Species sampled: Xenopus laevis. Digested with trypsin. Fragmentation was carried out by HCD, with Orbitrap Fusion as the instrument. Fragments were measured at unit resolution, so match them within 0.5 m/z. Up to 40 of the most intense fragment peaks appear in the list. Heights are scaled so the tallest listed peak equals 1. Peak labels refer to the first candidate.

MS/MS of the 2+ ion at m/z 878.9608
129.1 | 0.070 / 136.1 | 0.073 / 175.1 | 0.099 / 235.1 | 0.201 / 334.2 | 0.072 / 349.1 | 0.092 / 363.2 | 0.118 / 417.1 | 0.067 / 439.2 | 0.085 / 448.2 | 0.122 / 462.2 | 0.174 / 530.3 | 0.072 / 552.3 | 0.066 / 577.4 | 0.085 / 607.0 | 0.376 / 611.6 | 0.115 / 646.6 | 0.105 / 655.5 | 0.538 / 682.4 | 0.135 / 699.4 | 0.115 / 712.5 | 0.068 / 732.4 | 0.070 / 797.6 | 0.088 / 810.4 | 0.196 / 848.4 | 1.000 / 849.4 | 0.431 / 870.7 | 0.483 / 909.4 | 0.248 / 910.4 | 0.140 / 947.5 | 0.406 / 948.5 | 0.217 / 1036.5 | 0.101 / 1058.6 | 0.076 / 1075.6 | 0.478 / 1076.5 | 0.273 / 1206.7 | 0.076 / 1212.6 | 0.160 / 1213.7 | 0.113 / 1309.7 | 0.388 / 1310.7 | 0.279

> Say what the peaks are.
175.1: y1 +R, 439.2: y3 +YT, 552.3: y4 +I, 848.4: y7 +PAQ, 947.5: y8 +V, 1075.6: y9 +Q, 1212.6: y10 +H, 607.0: y10²⁺, 1309.7: y11 +P, 655.5: y11²⁺, 712.5: y12²⁺ +N, 797.6: y14²⁺ +GI, 334.2: b3 +YGI, 448.2: b4 +N, 682.4: b6 +PH, 810.4: b7 +Q, 909.4: b8 +V, 1058.6: y9-NH3, 732.4: b13-H2O²⁺, 870.7: precursor-NH3²⁺, 849.4: y7 iso1, 910.4: b8 iso1, 948.5: y8 iso1, 1076.5: y9 iso1, 1213.7: y10 iso1, 1310.7: y11 iso1

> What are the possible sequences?
1) YGINPHQVPAQIYTR (0.99)